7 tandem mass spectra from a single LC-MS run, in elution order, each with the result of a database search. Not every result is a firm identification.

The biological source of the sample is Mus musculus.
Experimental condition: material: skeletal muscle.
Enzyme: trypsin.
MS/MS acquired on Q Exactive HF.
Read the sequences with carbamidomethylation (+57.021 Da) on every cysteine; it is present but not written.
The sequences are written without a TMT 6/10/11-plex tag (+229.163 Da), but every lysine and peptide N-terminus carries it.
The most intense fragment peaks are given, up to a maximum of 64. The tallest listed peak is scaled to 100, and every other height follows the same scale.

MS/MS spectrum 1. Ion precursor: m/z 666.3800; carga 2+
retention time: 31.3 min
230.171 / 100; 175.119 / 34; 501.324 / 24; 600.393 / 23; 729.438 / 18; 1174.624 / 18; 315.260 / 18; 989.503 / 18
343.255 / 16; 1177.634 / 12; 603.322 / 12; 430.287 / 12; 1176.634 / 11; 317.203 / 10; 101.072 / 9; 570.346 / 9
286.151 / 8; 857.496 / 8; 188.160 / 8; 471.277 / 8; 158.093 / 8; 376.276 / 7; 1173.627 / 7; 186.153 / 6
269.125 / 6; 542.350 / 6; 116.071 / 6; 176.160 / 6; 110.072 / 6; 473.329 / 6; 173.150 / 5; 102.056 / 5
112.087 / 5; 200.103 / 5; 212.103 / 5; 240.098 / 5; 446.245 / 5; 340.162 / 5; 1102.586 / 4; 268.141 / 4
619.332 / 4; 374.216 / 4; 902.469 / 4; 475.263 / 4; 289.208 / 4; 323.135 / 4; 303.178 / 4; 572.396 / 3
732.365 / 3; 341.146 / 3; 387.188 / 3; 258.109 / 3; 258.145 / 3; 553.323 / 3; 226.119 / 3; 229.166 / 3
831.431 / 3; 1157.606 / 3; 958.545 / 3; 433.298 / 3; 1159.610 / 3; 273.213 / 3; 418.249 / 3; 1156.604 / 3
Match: no reliable match

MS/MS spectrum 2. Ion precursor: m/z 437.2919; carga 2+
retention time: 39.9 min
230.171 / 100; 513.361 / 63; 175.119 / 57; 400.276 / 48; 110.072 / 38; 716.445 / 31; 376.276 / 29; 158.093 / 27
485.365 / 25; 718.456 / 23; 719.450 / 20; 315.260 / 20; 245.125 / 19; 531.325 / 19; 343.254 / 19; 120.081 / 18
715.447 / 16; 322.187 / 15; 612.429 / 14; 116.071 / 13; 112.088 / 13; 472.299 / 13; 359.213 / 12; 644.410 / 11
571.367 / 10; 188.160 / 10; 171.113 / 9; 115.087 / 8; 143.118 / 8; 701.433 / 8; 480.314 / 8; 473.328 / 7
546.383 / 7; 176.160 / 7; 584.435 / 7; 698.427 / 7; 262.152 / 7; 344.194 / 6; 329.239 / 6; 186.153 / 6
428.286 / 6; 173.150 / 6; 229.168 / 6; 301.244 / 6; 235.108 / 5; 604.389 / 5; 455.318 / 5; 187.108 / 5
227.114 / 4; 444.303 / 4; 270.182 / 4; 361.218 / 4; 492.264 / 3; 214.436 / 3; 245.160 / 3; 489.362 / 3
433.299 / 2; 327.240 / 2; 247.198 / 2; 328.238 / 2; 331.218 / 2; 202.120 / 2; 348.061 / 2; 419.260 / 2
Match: not identified

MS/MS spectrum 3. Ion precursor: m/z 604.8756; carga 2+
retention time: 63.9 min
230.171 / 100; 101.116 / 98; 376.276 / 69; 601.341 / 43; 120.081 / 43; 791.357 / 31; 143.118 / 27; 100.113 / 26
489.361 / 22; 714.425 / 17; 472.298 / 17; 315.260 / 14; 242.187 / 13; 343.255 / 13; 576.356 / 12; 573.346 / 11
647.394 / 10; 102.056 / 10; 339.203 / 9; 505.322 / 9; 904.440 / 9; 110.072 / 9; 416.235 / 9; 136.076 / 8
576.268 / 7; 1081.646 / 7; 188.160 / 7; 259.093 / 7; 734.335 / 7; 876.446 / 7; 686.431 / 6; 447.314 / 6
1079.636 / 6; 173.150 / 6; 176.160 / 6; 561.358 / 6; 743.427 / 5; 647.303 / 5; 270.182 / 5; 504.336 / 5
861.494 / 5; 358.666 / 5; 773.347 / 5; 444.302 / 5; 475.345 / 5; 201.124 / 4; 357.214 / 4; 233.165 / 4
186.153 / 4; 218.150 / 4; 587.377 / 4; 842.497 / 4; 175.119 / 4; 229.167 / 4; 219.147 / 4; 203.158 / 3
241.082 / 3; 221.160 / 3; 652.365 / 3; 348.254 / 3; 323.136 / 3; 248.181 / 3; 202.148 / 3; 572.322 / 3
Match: not identified

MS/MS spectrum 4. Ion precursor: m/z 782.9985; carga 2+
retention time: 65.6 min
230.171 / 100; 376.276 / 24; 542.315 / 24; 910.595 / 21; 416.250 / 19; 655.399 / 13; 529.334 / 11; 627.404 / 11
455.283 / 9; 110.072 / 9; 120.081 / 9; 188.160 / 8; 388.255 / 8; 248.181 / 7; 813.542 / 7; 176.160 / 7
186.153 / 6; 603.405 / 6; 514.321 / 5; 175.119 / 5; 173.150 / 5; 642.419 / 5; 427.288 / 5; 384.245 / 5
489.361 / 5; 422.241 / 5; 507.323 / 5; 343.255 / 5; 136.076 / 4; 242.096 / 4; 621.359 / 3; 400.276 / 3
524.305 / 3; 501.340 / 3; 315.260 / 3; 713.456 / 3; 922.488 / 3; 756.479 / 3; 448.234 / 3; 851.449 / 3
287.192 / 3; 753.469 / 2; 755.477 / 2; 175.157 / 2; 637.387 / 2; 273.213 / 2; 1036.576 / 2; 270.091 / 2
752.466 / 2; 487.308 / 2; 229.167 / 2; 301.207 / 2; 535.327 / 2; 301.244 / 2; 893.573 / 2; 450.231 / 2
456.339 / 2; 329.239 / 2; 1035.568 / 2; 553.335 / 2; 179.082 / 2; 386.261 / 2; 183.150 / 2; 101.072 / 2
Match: none found

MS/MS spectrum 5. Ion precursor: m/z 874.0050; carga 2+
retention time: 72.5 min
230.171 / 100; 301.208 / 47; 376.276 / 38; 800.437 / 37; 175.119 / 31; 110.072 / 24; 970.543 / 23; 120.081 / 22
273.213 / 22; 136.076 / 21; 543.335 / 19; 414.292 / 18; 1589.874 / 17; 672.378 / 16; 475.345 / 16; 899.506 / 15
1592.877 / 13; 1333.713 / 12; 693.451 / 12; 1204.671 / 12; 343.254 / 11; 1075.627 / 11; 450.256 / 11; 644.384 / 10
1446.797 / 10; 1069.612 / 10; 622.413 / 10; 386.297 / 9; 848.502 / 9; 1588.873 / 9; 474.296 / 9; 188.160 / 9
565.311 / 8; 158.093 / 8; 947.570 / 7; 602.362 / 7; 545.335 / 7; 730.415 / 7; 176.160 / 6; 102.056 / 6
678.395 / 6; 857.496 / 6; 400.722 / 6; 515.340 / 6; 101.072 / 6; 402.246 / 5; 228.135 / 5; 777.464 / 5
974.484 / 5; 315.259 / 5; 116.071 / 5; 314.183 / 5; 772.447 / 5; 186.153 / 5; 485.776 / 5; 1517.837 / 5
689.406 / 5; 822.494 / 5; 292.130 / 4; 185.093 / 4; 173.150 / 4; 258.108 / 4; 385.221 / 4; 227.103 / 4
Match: none found

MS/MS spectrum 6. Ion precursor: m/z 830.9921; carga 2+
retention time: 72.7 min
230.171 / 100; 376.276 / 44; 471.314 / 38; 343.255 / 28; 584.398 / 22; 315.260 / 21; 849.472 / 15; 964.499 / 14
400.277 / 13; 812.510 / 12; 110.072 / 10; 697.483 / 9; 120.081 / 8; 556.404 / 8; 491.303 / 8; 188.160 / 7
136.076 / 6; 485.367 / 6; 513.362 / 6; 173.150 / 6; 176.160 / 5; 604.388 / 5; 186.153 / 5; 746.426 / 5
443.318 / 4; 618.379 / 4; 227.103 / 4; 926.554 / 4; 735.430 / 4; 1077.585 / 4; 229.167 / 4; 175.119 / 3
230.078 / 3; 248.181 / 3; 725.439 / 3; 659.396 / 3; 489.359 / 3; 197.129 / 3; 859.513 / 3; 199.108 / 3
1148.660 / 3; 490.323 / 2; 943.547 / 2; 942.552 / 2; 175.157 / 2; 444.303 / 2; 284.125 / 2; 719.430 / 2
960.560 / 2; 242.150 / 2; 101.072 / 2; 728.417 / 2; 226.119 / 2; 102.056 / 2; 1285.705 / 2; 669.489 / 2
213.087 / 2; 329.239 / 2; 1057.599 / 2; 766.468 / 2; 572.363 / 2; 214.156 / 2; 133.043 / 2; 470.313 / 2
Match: LQLIEELCGK
Est. probability: 45%
Peak assignments: {"101.072": "imm Q", "102.056": "imm E", "133.043": "imm C(cam)", "230.171": "cleaved tag", "315.260": "a1", "343.255": "b1", "376.276": "y1", "443.318": "a2", "471.314": "b2", "556.404": "a3", "584.398": "b3", "669.489": "a4", "697.483": "b4", "964.499": "y6", "1077.585": "y7", "1285.705": "b9"}
Looks chimeric with: LGIPDAVNYIK (2+), giving b2 400.277, y2 489.359, b3 513.362, b5 725.439, y4 766.468, y8 1148.660

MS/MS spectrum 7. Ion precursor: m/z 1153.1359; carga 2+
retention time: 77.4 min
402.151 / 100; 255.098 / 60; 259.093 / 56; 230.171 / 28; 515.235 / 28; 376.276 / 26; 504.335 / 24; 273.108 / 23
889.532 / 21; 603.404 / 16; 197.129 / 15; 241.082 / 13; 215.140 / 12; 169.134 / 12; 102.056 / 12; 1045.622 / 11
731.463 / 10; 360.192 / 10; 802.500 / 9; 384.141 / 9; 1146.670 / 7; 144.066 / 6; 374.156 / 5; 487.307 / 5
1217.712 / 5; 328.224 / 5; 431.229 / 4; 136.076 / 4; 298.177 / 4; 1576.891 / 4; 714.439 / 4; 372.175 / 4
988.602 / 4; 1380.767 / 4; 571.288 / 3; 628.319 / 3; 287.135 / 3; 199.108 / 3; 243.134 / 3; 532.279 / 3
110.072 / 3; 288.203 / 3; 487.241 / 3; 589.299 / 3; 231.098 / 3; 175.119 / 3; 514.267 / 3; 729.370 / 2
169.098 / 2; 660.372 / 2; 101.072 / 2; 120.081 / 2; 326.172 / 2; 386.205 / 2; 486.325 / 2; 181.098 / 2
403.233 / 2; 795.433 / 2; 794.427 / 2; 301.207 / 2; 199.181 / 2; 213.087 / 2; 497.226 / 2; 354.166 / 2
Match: unassigned